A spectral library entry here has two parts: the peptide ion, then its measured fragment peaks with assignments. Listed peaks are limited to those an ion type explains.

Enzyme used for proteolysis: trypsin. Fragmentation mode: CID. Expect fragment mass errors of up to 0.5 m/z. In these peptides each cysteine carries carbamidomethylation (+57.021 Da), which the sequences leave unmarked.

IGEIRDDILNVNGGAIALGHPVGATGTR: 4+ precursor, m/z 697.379
775.23,100 "y17^2"; 718.20,41 "y16^2"; 881.77,27 "y19^2"; 570.45,25 "b10^2"
569.04,24 "y12^2"; 824.76,20 "y18^2"; 758.50,19 "y8"; 912.55,14 "b8"
1025.62,10 "b9"; 913.53,7 "b8 isotope"; 759.48,6 "y8 isotope"; 562.47,5 "y6"
799.33,5 "b7"; 952.55,4 "y10"; 1139.68,3 "b10"
Match probability: 0.99

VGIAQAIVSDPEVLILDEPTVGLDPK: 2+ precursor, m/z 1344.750
1736.04,100 "y16 isotope"; 1735.06,93 "y16"; 1183.67,40 "y11"; 1505.98,28 "b15"
1184.80,25 "y11 isotope"; 954.74,25 "b10"; 1409.94,24 "y13"; 1411.01,22 "y13 isotope"
1070.62,21 "y10"; 1392.86,19 "b14"; 826.55,18 "y8"; 955.65,18 "y9"
752.61,18 "b8"; 1492.88,16 "y14-NH3 isotope"; 653.37,16 "b7"; 1491.88,15 "y14-NH3"
1166.73,13 "y11-NH3"; 1071.61,11 "y10 isotope"; 827.66,10 "y8 isotope"; 1506.90,10 "b15 isotope"
1618.95,10 "b16"; 529.30,10 "y5"; 956.45,8 "y9 isotope"; 1393.96,7 "b14 isotope"
540.37,7 "b6"; 839.75,6 "b9"; 469.42,6 "b5"; 523.33,6 "b6-NH3"
454.45,6 "y4-H2O"; 809.46,6 "y8-NH3"; 1261.84,5 "b13-H2O"; 753.63,5 "b8 isotope"
936.67,5 "b10-H2O"
Match probability: 0.99

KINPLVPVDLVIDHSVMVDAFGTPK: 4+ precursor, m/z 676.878
936.37,100 "b17^2"; 870.78,91 "b16^2"; 787.81,36 "b22^3"; 735.42,30 "y7"
759.10,24 "y14^2"; 985.96,21 "b18^2"; 719.68,21 "b20^3"; 1020.91,19 "y19^2"
549.37,19 "y5"; 861.78,17 "b8 or b16-H2O^2"; 834.45,15 "y8"; 1078.89,15 "b20^2"
768.67,14 "b14-H2O^2 or b21^3"; 1043.35,14 "b19^2"; 808.69,13 "y15^2"; 922.88,12 "y17^2"
595.07,11 "b11^2"; 812.18,11 "b15-H2O^2"; 736.42,10 "y7 isotope"; 531.47,8 "y5-H2O"
402.32,8 "y4"; 384.35,7 "y4-H2O"; 550.40,7 "y5 isotope"; 965.58,7 "y9"
717.49,6 "y7-H2O"; 345.33,5 "y3"; 602.35,5 "y6-H2O"; 702.56,4 "y13^2"
966.50,3 "y9 isotope"; 244.19,3 "y2"; 835.53,3 "y8 isotope"; 548.40,3 "b5-H2O"
Match probability: 0.99

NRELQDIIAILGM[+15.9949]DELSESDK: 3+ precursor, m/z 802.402
1126.49,100 "y10"; 527.35,65 "b9^2"; 1029.27,59 "b18^2"; 583.95,54 "b10^2"
921.23,51 "b16^2"; 1053.60,36 "b9"; 964.62,33 "b17^2"; 864.60,26 "b15^2"
565.27,25 "y5"; 640.50,24 "b11^2"; 1166.68,23 "b10"; 1130.33,22 "b20^2"
1127.51,20 "y10 isotope"; 1239.57,18 "y11"; 869.46,18 "b7"; 1072.83,16 "b19^2"
922.43,16 "y8"; 491.91,14 "b8^2"; 1069.51,13 "y9"; 1108.50,13 "y10-H2O"
478.12,11 "y4"; 982.68,11 "b8"; 1279.87,10 "b11"; 668.96,8 "b12^2"
620.40,8 "y11^2"; 678.34,8 "y6"; 1167.68,8 "b10 isotope"; 712.51,7 "y13^2"
1054.62,6 "b9 isotope"; 677.04,6 "y12^2"; 1352.72,6 "y12"; 349.32,5 "y3"
923.49,4 "y8 isotope"; 547.30,4 "y5-H2O"; 1240.61,4 "y11 isotope"; 955.63,3 "b17-H2O^2"
807.51,3 "y7"; 1070.62,3 "y9 isotope"
Match probability: 0.99